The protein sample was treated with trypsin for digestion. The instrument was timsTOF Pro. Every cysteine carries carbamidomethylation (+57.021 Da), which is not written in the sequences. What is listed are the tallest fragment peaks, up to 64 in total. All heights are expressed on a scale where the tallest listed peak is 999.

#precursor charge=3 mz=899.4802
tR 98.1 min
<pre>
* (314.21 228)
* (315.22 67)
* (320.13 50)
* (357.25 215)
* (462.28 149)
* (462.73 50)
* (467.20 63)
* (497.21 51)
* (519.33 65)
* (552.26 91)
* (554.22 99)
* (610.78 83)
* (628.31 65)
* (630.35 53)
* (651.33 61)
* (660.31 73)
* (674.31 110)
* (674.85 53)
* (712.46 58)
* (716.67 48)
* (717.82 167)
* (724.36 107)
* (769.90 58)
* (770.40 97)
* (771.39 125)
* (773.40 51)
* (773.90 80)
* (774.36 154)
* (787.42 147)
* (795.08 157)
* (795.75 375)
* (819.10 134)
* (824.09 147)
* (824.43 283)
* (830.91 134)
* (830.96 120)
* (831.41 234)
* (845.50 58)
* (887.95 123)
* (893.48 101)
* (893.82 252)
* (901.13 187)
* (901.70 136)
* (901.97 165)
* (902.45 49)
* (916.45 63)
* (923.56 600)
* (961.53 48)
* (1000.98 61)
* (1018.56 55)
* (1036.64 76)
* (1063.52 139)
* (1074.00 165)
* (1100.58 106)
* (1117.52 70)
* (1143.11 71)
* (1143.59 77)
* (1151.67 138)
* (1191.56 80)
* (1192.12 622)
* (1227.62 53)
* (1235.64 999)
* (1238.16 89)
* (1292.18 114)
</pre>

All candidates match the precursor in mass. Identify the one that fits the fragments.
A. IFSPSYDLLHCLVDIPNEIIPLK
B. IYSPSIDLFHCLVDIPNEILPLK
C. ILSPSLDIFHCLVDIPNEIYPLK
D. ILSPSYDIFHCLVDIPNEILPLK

Final answer: D, ILSPSYDIFHCLVDIPNEILPLK.

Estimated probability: 99%
Assigned peaks: 314.21 (b3), 357.25 (y3), 462.28 (y8(2+)), 712.46 (y6), 773.40 (b13(2+)), 773.90 (b13(2+) iso1), 795.08 (y20(3+)), 824.09 (y21(3+)), 824.43 (y21(3+) iso1), 830.91 (b14(2+)), 830.96 (y14(2+)), 831.41 (b14(2+) iso1), 893.48 (prec-H2O(3+)), 923.56 (y8), 1018.56 (y17(2+)), 1036.64 (y9), 1143.59 (y19(2+)), 1151.67 (y10), 1192.12 (y20(2+)), 1235.64 (y21(2+)), 1292.18 (y22(2+))